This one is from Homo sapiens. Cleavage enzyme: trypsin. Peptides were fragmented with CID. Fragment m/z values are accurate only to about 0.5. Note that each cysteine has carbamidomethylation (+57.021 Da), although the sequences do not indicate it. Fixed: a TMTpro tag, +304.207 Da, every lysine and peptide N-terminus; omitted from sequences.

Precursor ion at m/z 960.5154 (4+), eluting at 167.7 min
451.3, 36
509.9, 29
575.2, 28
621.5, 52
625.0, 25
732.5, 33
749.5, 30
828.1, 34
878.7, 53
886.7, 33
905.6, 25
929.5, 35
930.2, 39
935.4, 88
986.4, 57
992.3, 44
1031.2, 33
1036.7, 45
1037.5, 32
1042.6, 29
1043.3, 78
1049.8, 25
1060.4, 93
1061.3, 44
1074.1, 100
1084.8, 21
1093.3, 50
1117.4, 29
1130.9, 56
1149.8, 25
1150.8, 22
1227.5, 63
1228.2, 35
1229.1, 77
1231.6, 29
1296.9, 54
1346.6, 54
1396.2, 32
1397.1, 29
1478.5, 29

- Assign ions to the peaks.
  1060.4 y15(2+), 935.4 y21(3+) or y13(2+), 986.4 b15(2+), 1346.6 b21(2+), 878.7 y12(2+), 621.5 y3, 1093.3 b17(2+), 1036.7 b7, 451.3 y1, 929.5 b14(2+), 828.1 y11(2+), 1031.2 b24(3+), 886.7 y5, 1037.5 b7 M+1, 749.5 y4, 1042.6 b16(2+), 1231.6 b19(2+) or b9-NH3, 575.2 y7(2+) or b8(2+), 905.6 b6-H2O, 625.0 b9(2+), 1149.8 b8, 1049.8 y6, 1150.8 b8 M+1

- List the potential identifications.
  ANCDASLIVTEELHLITFETEVYHQGLK (near certain, 99%)

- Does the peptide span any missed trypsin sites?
  None present.

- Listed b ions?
  b7, b8, b9, b14, b15, b16, b17, b21 and b24.

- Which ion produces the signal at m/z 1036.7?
  The signal at m/z 1036.7 is annotated b7: the first 7 residues (ANCDASL), charge 1+.